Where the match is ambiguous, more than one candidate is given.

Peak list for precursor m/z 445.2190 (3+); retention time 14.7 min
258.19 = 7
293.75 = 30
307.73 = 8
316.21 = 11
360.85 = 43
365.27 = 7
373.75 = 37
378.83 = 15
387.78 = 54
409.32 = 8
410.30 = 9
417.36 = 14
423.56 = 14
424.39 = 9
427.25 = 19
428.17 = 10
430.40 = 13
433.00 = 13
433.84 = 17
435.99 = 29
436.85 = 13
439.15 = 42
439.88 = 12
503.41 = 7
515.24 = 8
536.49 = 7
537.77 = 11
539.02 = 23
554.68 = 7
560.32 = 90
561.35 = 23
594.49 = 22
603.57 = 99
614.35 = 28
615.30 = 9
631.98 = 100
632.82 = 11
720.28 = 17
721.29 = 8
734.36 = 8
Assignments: 503.41 [y4] | 560.32 [y5] | 720.28 [y6] | 360.85 [y6++] | 410.30 [y7++] | 539.02 [y9++] | 603.57 [y10++] | 631.98 [y11++] | 515.24 [b5] | 614.35 [b6] | 307.73 [b6++] | 387.78 [b7++] | 537.77 [b10++] | 378.83 [b7-H2O++] | 594.49 [b11++ or y10-H2O++] | 439.15 [prec-H2O+++] | 561.35 [y5 M+1] | 615.30 [b6 M+1] | 721.29 [y6 M+1]
First choice: AGEKEVC[+57.0215]GDQIK, confident
Calculated monoisotopic mass: 1332.6344 Da
Matched intensity: 68%
Bond coverage: 8 of 11
Residues the ladder does not order: K4-E5, D9-Q10, I11-K12

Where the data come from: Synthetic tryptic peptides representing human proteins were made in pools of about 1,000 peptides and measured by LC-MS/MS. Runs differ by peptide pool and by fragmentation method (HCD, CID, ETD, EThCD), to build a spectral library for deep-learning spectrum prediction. Conditions of this sample: run type: standard; material: synthetic tryptic peptide pool. Acquisition details: instrument Orbitrap Fusion ETD, fragmentation CID. MS2 resolution: low (0.5 m/z tolerance). No biological sample was used; the peptides were synthesised.